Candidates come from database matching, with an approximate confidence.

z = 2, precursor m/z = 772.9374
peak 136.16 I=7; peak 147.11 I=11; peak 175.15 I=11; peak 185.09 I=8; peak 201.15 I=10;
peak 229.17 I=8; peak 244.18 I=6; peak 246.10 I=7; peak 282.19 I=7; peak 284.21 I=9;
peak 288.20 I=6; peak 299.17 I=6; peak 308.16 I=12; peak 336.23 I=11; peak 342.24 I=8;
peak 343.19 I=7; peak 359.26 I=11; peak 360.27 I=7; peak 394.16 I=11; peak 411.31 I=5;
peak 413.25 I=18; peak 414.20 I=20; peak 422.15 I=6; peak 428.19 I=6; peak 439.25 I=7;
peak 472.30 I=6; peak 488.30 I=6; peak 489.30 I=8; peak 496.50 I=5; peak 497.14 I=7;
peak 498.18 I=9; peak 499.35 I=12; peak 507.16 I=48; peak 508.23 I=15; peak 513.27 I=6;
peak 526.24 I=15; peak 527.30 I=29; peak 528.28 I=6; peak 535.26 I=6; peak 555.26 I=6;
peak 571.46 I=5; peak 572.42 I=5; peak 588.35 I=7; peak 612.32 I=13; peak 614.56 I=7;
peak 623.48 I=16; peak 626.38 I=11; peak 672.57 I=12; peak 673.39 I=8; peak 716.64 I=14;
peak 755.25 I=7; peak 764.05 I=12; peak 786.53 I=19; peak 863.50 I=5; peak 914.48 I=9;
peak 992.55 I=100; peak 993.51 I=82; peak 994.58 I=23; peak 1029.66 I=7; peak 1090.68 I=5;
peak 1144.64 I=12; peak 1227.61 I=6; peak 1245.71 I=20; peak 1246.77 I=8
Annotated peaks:
y1 +R 175.15
y2 +L 288.20
y3 +A 359.26
y4 +L 472.30
y5 +V 571.46
y6 +T 672.57
y7 +N 786.53
y8 +K 914.48
y9 +D 1029.66
y10 +D 1144.64
y11 +T 1245.71
y11++ 623.48
y13++ +SV 716.64
b2 +LS 201.15
y3-NH3 342.24
y11-H2O 1227.61
b3-H2O 282.19
b5-H2O 498.18
a5 488.30
prec-H2O++ 764.05
y11 13C 1246.77
Match: LSVTDDKNTVLALR
Probability correct: 99%
Other candidates: none
PTMs: none | Backbone bonds with an ion: 13 of 13 | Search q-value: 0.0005 | Order not shown by the fragments: none

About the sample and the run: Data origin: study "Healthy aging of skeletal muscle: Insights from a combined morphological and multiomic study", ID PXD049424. The material is from Homo sapiens. Digestion was done with trypsin. Instrument: Orbitrap Fusion Lumos (fragmentation by HCD). Fragment masses are of low resolution, good to about 0.5 m/z.